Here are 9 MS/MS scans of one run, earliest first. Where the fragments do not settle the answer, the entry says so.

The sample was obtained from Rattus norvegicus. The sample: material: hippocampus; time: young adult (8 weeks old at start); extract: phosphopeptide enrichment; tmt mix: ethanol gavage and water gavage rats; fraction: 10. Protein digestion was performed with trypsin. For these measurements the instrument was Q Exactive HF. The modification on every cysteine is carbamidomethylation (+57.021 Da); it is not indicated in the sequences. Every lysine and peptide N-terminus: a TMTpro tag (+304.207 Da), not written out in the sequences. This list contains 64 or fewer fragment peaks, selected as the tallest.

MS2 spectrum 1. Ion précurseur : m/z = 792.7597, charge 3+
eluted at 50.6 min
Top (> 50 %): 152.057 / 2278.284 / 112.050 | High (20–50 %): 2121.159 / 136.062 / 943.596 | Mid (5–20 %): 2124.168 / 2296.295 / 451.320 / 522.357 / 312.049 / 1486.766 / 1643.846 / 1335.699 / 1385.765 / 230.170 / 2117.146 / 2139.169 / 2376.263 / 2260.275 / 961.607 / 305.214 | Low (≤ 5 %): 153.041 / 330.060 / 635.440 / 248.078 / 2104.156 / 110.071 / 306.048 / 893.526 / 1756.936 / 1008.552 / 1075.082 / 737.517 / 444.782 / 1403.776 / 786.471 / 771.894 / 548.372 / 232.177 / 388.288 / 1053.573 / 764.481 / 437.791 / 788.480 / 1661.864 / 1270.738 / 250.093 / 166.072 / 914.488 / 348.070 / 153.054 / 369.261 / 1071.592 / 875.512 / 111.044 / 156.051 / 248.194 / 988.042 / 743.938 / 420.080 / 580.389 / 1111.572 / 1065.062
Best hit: KHS(+79.97)PTEDEEIAK
Confidence in the match: high, 90%
Not ruled out: KHSPT(+79.97)EDEEIAK (very low, 10%)
These differ only in where the modification sits.
Peak identities (best match): {"110.071": "immonium H", "305.214": "tag ion", "369.261": "b1^2", "437.791": "b2^2", "451.320": "y1", "522.357": "y2", "635.440": "y3", "737.517": "b1", "764.481": "y4", "875.512": "y5-18", "893.526": "y5", "914.488": "b11-98^2", "943.596": "b3-98", "1008.552": "y6", "1270.738": "b6-98", "1335.699": "y9", "1385.765": "b7-98", "1643.846": "b9-98", "1756.936": "b10-98", "2376.263": "p"}

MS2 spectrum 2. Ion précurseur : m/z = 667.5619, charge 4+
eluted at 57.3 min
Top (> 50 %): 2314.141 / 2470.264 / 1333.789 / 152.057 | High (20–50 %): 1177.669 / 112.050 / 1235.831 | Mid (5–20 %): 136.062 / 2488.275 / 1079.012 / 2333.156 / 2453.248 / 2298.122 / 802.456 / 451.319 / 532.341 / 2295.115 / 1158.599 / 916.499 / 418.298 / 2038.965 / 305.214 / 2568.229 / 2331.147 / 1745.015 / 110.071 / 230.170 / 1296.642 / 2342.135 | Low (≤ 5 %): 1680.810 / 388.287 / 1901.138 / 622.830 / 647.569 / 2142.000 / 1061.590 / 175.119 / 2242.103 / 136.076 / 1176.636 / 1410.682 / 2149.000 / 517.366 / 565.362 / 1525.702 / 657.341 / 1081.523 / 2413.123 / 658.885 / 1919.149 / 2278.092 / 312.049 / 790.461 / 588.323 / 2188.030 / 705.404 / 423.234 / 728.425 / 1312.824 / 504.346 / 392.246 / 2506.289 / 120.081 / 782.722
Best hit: LVTGDRN(+0.98)NS(+79.97)S(+79.97)CRNYNK
Confidence in the match: low, 60%
Peak identities: {"136.076": "immonium Y", "305.214": "tag ion", "418.298": "b1", "451.319": "y1", "517.366": "b2", "565.362": "y2", "588.323": "b8^2", "622.830": "b9-98^2", "728.425": "y3", "790.461": "b5", "1061.590": "b7", "1158.599": "y6"}

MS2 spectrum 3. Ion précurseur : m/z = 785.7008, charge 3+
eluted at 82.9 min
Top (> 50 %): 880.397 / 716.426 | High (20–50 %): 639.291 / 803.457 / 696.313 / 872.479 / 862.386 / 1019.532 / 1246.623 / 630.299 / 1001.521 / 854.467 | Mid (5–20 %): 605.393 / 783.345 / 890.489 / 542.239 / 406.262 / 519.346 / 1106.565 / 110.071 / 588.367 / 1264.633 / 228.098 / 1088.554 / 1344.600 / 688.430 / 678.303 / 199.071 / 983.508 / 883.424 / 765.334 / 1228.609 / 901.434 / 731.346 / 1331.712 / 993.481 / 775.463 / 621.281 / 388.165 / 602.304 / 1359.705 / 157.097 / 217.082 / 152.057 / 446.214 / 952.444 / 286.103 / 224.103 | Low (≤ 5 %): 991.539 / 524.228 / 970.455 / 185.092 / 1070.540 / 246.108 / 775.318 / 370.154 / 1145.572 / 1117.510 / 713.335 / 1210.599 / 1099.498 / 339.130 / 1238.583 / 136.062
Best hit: TLS(+79.97)QSSESGTLPSGPPGHTM
Confidence in the match: very high, 98%
Peak identities: {"110.071": "immonium H", "157.097": "int. PS-28", "185.092": "int. PS", "199.071": "int. SE-18", "217.082": "int. SE", "228.098": "int. SGT-18", "246.108": "int. SGT", "370.154": "y3-18", "388.165": "y3", "406.262": "b1", "519.346": "b2", "524.228": "y5-18", "542.239": "y5", "588.367": "b3-98", "621.281": "y6-18", "639.291": "y6", "678.303": "y7-18", "696.313": "y7", "716.426": "b4-98", "765.334": "y8-18", "783.345": "y8", "803.457": "b5-98", "862.386": "y9-18", "880.397": "y9", "883.424": "b5-18", "890.489": "b6-98", "901.434": "b5", "970.455": "b6-18", "993.481": "y10", "1019.532": "b7-98", "1099.498": "b7-18", "1106.565": "b8-98", "1117.510": "b7", "1238.583": "y13", "1264.633": "b10-98", "1344.600": "b10-18"}

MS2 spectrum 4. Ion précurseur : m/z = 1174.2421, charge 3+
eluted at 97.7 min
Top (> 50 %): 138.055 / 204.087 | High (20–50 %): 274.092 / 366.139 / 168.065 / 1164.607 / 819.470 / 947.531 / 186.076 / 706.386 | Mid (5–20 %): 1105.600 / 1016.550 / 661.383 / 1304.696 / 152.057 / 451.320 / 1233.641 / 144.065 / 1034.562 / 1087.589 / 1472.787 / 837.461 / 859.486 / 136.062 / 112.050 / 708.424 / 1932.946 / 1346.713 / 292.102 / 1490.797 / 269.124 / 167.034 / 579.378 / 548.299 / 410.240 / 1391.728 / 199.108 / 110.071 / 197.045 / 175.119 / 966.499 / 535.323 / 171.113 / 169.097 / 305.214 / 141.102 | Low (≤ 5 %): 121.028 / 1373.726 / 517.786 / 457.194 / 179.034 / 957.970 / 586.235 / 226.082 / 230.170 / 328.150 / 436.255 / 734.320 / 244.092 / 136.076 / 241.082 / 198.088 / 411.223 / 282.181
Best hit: MVGGGLQSAQASVPTEEELS(+79.97)PTEEEQK picked at isotope +1
Confidence in the match: very high, 98%
Peak identities: {"305.214": "tag ion", "328.150": "int. PTE", "436.255": "b1", "451.320": "y1", "457.194": "int. PTEE", "535.323": "b2", "579.378": "y2", "586.235": "int. PTEEE", "706.386": "b5", "708.424": "y3", "819.470": "b6", "837.461": "y4", "947.531": "b7", "966.499": "y5", "1016.550": "b8-18", "1034.562": "b8", "1087.589": "b9-18", "1105.600": "b9", "1164.607": "y7", "1304.696": "b11", "1346.713": "y9-98", "1373.726": "b12-18", "1391.728": "b12", "1472.787": "b13-18", "1490.797": "b13"}

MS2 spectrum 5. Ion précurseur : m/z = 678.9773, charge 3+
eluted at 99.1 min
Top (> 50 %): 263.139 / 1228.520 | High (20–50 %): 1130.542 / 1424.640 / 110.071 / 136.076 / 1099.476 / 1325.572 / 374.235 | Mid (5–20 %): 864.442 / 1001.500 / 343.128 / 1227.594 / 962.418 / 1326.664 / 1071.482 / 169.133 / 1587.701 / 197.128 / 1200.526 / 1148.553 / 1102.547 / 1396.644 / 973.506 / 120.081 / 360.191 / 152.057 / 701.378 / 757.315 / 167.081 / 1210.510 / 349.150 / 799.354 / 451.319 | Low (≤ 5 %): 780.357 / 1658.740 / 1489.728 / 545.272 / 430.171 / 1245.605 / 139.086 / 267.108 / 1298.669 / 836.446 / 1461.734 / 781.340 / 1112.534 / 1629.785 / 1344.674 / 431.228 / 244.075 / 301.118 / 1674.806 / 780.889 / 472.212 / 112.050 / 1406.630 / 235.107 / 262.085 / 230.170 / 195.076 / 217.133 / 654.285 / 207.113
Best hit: S(+79.97)PTEYHEPVYANPF
Confidence in the match: moderate, 75%
Peak identities: {"110.071": "immonium H", "120.081": "immonium F", "136.076": "immonium Y", "169.133": "int. PV-28", "197.128": "int. PV", "207.113": "int. YA-28", "235.107": "int. YA", "263.139": "y2", "267.108": "int. HE", "349.150": "int. YAN", "360.191": "int. PVY", "430.171": "int. EYH", "431.228": "int. PVYA", "472.212": "b1", "545.272": "int. PVYAN", "654.285": "b8-18^2", "701.378": "b4-98", "757.315": "int. PTEYHE", "780.889": "b11-98^2", "781.340": "b4-18", "799.354": "b4", "864.442": "b5-98", "962.418": "b5", "1001.500": "b6-98", "1071.482": "a6", "1099.476": "b6", "1130.542": "b7-98", "1200.526": "a7", "1210.510": "b7-18", "1227.594": "b8-98", "1228.520": "b7", "1325.572": "b8", "1326.664": "b9-98", "1396.644": "a9", "1406.630": "b9-18", "1424.640": "b9", "1489.728": "b10-98", "1587.701": "b10", "1658.740": "b11", "1674.806": "b12-98"}

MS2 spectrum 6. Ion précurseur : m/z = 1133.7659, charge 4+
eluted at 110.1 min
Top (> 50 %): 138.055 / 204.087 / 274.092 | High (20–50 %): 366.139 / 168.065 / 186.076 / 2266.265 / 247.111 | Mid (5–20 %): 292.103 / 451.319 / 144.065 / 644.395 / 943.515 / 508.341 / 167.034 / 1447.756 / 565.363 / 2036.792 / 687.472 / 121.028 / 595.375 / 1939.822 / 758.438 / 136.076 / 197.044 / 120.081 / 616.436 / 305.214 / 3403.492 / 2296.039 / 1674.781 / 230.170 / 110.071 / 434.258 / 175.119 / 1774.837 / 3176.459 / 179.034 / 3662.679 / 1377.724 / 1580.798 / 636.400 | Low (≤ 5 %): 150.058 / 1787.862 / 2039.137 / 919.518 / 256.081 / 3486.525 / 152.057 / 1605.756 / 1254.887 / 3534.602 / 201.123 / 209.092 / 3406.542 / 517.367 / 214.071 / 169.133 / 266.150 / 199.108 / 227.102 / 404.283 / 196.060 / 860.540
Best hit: EPIPEEQELDFQGLEEEEEEPS(+79.97)DGVDEEGPEAGGK picked at isotope +1
Confidence in the match: low, 60%
Peak identities: {"120.081": "immonium F", "305.214": "tag ion", "434.258": "b1", "451.319": "y1", "508.341": "y2", "565.363": "y3", "636.400": "y4", "644.395": "b3", "919.518": "y7", "1939.822": "y16-17"}

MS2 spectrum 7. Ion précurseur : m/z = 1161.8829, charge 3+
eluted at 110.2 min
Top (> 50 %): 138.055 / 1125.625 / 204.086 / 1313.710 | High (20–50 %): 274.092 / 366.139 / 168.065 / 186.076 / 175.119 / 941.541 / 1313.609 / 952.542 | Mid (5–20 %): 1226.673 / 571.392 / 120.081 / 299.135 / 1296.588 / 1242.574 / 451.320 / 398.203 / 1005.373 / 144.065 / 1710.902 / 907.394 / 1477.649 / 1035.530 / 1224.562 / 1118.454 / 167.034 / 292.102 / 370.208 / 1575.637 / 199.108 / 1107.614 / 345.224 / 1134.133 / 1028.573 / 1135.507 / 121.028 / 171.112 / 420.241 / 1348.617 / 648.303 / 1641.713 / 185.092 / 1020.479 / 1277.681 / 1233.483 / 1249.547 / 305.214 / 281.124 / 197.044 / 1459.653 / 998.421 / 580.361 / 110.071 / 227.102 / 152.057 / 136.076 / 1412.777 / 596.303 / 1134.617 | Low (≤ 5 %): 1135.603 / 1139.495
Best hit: DTS(+79.97)SN(+0.98)DINGGVEPTPSNVSTPSPSADLLGLR picked at isotope +1
Confidence in the match: high, 90%
Peak identities: {"175.119": "y1", "281.124": "int. PSN-18", "299.135": "int. PSN", "305.214": "tag ion", "345.224": "y3", "398.203": "int. PSNV", "420.241": "b1", "571.392": "y5", "596.303": "int. PTPSNV", "907.394": "b6-98", "941.541": "y9", "1005.373": "b6", "1020.479": "b7-98", "1028.573": "y10", "1107.614": "y11-18", "1118.454": "b7", "1125.625": "y11", "1226.673": "y12", "1313.710": "y13", "1412.777": "y14", "1710.902": "y17"}

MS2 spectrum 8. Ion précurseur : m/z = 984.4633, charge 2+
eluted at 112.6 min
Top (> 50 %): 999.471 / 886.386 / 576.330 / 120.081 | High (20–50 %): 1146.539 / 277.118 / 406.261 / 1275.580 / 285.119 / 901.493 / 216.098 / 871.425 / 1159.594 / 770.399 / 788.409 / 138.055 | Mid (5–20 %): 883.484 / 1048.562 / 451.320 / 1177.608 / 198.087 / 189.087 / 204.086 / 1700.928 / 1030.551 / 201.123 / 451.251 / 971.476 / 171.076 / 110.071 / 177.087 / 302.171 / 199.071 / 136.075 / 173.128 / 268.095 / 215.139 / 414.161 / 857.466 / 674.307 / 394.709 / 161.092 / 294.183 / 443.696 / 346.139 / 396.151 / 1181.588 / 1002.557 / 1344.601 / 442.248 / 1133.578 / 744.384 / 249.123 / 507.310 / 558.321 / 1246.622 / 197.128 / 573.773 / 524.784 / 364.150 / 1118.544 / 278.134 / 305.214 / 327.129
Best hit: TTS(+79.97)PDLFESQSLTSA
Confidence in the match: very high, 98%
Peak identities: {"120.081": "immonium F", "161.092": "int. TS-28", "171.076": "int. TS-18", "173.128": "int. SL-28", "177.087": "y2", "189.087": "int. TS", "197.128": "int. LT-18", "198.087": "int. SQ-18", "201.123": "int. SL", "215.139": "int. LT", "216.098": "int. SQ", "249.123": "int. FE-28", "277.118": "int. FE", "278.134": "y3", "302.171": "int. SLT", "305.214": "tag ion", "346.139": "int. FES-18", "364.150": "int. FES", "406.261": "b1", "507.310": "b2", "576.330": "b3-98", "674.307": "b3", "788.409": "b5-98", "886.386": "b5", "901.493": "b6-98", "971.476": "a6", "999.471": "b6", "1048.562": "b7-98", "1118.544": "a7", "1146.539": "b7", "1177.608": "b8-98", "1275.580": "b8", "1344.601": "b9-18"}

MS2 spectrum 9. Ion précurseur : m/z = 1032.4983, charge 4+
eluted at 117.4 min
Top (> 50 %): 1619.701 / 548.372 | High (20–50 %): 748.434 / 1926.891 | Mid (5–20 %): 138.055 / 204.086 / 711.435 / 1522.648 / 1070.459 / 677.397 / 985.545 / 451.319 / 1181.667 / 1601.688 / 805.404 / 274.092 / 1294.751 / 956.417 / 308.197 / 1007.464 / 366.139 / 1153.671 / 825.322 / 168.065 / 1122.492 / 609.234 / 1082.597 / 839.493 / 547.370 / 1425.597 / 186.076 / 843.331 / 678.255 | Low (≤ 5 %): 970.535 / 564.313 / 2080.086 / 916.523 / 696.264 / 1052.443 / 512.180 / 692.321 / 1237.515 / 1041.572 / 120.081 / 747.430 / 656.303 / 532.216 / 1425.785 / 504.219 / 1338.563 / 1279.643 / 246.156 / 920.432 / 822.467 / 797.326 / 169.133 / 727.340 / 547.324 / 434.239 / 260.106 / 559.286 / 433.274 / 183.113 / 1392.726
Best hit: QMLAPAS(+79.97)PVLMN(+0.98)GGQS(+79.97)PPAFQDALQAAMQYPK
Confidence in the match: moderate, 80%
Peak identities: {"120.081": "immonium F", "433.274": "b1", "451.319": "y1", "532.216": "int. PAS(+79.97)PV", "548.372": "y2", "564.313": "b2", "656.303": "int. PPAFQD", "677.397": "b3", "711.435": "y3", "748.434": "b4", "822.467": "y4-17", "839.493": "y4", "916.523": "b6", "970.535": "y5", "985.545": "b7-98", "1041.572": "y6", "1082.597": "b8-98", "1181.667": "b9-98", "1279.643": "b9", "1294.751": "b10-98", "1392.726": "b10", "1425.785": "b11-98", "2080.086": "y16"}